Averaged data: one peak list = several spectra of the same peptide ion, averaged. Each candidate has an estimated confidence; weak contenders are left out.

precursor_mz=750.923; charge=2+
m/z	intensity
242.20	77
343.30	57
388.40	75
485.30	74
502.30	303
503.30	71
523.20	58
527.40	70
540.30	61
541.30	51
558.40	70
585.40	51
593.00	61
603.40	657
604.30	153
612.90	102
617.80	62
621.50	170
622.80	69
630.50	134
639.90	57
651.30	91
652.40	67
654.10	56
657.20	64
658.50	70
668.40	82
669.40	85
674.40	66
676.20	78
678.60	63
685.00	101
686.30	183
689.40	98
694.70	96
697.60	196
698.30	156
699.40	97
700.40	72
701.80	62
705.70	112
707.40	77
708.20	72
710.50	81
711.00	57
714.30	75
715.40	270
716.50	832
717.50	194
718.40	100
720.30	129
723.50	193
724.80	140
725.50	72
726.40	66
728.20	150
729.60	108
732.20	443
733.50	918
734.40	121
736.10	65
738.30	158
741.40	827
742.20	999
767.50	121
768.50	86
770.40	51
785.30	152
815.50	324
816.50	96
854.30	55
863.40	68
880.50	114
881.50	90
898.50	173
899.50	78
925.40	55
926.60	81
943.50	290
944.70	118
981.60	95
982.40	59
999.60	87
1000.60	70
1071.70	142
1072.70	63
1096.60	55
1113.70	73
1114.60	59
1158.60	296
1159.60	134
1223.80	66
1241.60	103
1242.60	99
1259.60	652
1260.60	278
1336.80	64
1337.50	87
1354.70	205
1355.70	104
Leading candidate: LQTSQQVLTNQIK 99%
Monoisotopic mass: 1499.8308 Da
Matched intensity: 50%
Bond coverage: 11 of 12
Protein's organism: Schizosaccharomyces pombe
Order not fixed by the main ion series: L1-Q2
Interpreted peaks: 502.30: y4, 603.40: y5, 716.50: y6, 815.50: y7, 943.50: y8, 1071.70: y9, 1158.60: y10, 1259.60: y11, 630.50: y11++, 343.30: b3, 558.40: b5, 686.30: b6, 785.30: b7, 898.50: b8, 999.60: b9, 1113.70: b10, 1241.60: b11, 1354.70: b12, 485.30: y4-NH3, 585.40: y5-H2O, 540.30: b5-H2O, 668.40: b6-H2O, 880.50: b8-H2O, 981.60: b9-H2O, 1096.60: b10-NH3, 1336.80: b12-H2O, 742.20: precursor-H2O++, 503.30: y4 M+1, 604.30: y5 M+1, 717.50: y6 M+1, 816.50: y7 M+1, 899.50: b8 M+1, 1000.60: b9 M+1, 1072.70: y9 M+1, 1114.60: b10 M+1, 1159.60: y10 M+1, 1260.60: y11 M+1, 1355.70: b12 M+1

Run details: The sample was sourced from Schizosaccharomyces pombe. How were the ions fragmented? By CID. Fragment tolerance: 0.5 m/z.